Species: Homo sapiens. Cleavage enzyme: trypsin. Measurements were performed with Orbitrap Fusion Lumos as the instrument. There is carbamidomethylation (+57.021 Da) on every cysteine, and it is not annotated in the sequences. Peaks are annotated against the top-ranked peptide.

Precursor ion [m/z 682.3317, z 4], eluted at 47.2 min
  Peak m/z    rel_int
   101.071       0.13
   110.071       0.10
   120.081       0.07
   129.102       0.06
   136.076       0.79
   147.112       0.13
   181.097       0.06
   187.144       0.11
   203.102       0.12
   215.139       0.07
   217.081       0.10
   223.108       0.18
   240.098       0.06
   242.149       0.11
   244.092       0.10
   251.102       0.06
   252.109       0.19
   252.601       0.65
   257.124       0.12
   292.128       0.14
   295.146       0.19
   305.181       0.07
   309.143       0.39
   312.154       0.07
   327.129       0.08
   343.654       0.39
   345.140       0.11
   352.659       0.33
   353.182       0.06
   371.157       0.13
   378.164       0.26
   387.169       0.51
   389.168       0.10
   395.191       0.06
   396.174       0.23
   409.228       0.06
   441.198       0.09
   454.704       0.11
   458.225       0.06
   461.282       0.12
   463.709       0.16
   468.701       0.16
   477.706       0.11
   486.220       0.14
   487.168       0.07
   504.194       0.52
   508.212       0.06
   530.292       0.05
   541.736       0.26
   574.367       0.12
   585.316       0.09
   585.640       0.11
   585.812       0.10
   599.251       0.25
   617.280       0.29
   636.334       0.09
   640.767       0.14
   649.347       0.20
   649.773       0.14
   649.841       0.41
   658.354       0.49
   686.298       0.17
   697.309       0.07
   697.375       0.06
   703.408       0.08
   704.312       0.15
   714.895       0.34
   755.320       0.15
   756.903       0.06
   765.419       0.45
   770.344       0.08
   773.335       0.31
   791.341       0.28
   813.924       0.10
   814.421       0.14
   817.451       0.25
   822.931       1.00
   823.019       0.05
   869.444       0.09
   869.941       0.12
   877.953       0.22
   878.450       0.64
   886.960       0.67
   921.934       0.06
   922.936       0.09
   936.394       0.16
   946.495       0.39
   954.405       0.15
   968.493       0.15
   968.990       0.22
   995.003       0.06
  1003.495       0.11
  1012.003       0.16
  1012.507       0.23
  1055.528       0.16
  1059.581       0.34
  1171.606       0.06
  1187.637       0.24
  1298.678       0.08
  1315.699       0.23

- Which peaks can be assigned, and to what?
  147.112 is y1 | 305.181 is y3 | 461.282 is y4 | 574.367 is y5 | 703.408 is y6 | 817.451 is y7 | 409.228 is y7(2+) | 946.495 is y8 | 1059.581 is y9 | 530.292 is y9(2+) | 1187.637 is y10 | 1315.699 is y11 | 658.354 is y11(2+) | 714.895 is y12(2+) | 765.419 is y13(2+) | 822.931 is y14(2+) | 886.960 is y15(2+) | 968.493 is y16(2+) | 1012.003 is y17(2+) | 1055.528 is y18(2+) | 252.109 is b2 | 389.168 is b3 | 504.194 is b4 | 252.601 is b4(2+) | 617.280 is b5 | 309.143 is b5(2+) | 704.312 is b6 | 352.659 is b6(2+) | 791.341 is b7 | 396.174 is b7(2+) | 954.405 is b8 | 477.706 is b8(2+) | 541.736 is b9(2+) | 599.251 is b10(2+) | 649.773 is b11(2+) | 770.344 is b13(2+) | 129.102 is y1-H2O | 585.316 is y10-H2O(2+) | 585.812 is y10-NH3(2+) | 1298.678 is y11-NH3 | 649.347 is y11-H2O(2+) | 649.841 is y11-NH3(2+) | 756.903 is y13-NH3(2+) | 813.924 is y14-H2O(2+) | 814.421 is y14-NH3(2+) | 877.953 is y15-H2O(2+) | 878.450 is y15-NH3(2+) | 1003.495 is y17-NH3(2+) | 371.157 is b3-H2O | 487.168 is b4-NH3 | 686.298 is b6-H2O | 343.654 is b6-H2O(2+) | 773.335 is b7-H2O | 387.169 is b7-H2O(2+) | 936.394 is b8-H2O | 468.701 is b8-H2O(2+) | 640.767 is b11-H2O(2+) | 697.309 is b12-H2O(2+) | 187.144 is int TI-CO | 215.139 is int TI | 217.081 is int DT | 223.108 is int SY-CO | 242.149 is int IQ | 244.092 is int QD | 251.102 is int SY | 257.124 is int QQ | 292.128 is int YQ | 327.129 is int QDT-H2O | 345.140 is int QDT | 458.225 is int QDTI | 486.220 is int LENE | 101.071 is Q immonium | 110.071 is H immonium | 136.076 is Y immonium | 968.990 is y16(2+)+i | 1012.507 is y17(2+)+i

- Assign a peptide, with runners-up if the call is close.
  HNHDLSSYQDTIQQLENELRGTK
Confidence: very strong, 99%
Next best: none found